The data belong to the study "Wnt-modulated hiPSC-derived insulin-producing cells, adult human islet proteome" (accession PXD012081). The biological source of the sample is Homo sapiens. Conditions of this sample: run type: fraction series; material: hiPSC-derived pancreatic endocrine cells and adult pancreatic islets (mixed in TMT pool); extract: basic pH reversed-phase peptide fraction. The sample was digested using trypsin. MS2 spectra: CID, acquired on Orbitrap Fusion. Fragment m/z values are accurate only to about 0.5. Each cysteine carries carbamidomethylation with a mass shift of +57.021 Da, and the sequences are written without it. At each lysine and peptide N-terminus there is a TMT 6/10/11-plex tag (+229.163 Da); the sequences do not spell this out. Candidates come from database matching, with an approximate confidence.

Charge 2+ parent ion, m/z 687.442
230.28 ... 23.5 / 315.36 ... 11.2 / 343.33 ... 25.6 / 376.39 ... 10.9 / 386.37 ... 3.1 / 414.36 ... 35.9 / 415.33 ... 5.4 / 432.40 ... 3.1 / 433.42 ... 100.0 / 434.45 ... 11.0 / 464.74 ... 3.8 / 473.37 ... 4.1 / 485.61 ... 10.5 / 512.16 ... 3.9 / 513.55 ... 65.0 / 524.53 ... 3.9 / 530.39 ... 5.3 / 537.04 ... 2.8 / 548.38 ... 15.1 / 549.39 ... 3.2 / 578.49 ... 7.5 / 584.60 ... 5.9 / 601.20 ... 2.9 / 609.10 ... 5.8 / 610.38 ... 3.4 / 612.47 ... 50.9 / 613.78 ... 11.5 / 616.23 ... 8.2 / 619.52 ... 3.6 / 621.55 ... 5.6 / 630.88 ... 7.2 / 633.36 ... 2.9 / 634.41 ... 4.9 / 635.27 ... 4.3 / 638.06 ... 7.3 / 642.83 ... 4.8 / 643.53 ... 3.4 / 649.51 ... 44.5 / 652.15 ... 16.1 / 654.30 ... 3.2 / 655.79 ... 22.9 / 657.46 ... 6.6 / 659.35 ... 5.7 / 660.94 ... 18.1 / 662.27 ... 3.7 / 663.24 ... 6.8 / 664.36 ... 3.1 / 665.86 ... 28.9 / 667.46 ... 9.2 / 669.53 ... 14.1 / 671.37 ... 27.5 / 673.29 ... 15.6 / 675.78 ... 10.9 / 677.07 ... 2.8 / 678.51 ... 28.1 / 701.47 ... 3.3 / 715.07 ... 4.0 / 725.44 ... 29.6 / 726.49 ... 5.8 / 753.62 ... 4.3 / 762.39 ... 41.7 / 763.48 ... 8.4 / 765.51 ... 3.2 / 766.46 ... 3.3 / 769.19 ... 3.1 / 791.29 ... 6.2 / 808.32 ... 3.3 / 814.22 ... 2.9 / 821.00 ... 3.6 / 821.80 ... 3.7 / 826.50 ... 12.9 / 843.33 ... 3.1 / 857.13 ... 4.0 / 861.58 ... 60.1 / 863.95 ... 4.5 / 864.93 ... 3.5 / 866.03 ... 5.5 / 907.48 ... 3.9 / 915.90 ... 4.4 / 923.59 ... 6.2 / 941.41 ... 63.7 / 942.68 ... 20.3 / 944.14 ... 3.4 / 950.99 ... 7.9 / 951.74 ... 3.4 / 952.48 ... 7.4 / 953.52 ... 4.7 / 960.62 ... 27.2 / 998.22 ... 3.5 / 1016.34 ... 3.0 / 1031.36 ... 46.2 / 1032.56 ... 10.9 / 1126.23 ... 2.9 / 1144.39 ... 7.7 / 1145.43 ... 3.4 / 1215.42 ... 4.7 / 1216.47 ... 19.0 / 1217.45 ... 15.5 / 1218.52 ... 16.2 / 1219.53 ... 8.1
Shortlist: {"IAVVLTDGK": "almost certain, 99%"}
Elemental formula: C57[13C]8H114N12[15N]2O17
From protein: Collagen alpha-1(XXI) chain (COL21A1, Q96P44)
Precursor neutral mass: 1372.869 Da
Stretches of unproven order: none
What each peak is:
- a1+, 315.36
- b1+, 343.33
- y1+, 376.39
- a2+, 386.37
- b2+, 414.36
- y2+, 433.42
- y2+ isotope, 434.45
- a3+, 485.61
- b3+, 513.55
- y3-H2O+, 530.39
- y3+, 548.38
- y3+ isotope, 549.39
- b4+, 612.47
- y4+, 649.51
- precursor-H2O++, 678.51
- b5+, 725.44
- b5+ isotope, 726.49
- y5+, 762.39
- y5+ isotope, 763.48
- b6+, 826.50
- y6+, 861.58
- b7-H2O+, 923.59
- b7+, 941.41
- y7-H2O+, 942.68
- y7+, 960.62
- y8+, 1031.36
- y8+ isotope, 1032.56